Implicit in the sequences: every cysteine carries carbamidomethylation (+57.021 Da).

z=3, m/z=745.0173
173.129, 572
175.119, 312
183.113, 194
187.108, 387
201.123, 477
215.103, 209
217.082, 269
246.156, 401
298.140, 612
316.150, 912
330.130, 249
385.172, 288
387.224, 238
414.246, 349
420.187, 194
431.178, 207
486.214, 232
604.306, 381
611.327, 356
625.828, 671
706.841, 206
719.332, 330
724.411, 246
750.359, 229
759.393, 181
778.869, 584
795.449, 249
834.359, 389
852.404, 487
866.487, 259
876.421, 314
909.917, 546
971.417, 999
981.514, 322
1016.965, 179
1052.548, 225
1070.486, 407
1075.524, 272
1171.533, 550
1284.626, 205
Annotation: 175.119 y(1) +R, 246.156 y(2) +A, 604.306 y(6), 719.332 y(7) +D, 834.359 y(8) +D, 971.417 y(9) +H, 486.214 y(9)++, 1070.486 y(10) +V, 1171.533 y(11) +T, 1284.626 y(12) +L, 706.841 y(14)++ +GA, 750.359 y(15)++ +S, 778.869 y(16)++ +G, 852.404 y(17)++ +F, 909.917 y(18)++ +D, 1016.965 y(20)++ +DV, 201.123 b(2) +VT, 316.150 b(3) +D, 183.113 b(2)-H2O, 298.140 b(3)-H2O, 173.129 a(2), 187.108 int DV-CO, 215.103 int DV, 217.082 int TD, 330.130 int DVD, 431.178 int TDVD
Peptide: VTDVDFGSGALTVHDDATGEAR
Match confidence: near certain, 99%
Monoisotopic mass: 2232.0295 Da
Intensity explained: 72%
Bond coverage: 16 of 21
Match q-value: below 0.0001
Source protein: Kynurenine 3-monooxygenase (kmo, Q1DDU6)
Residues: 135-156
Taxon: Myxococcus xanthus
Neutral mass: 2232.030 Da
Order not fixed by the main ion series: V1-T2, G9-A10, A17-E20

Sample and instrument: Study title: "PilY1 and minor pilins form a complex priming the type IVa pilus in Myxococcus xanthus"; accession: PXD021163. The sample originates from Myxococcus xanthus DK 1622. Conditions of this sample: strain: DK1622 derivative. The sample was digested using trypsin. The mass spectrometer used for acquisition was Q Exactive.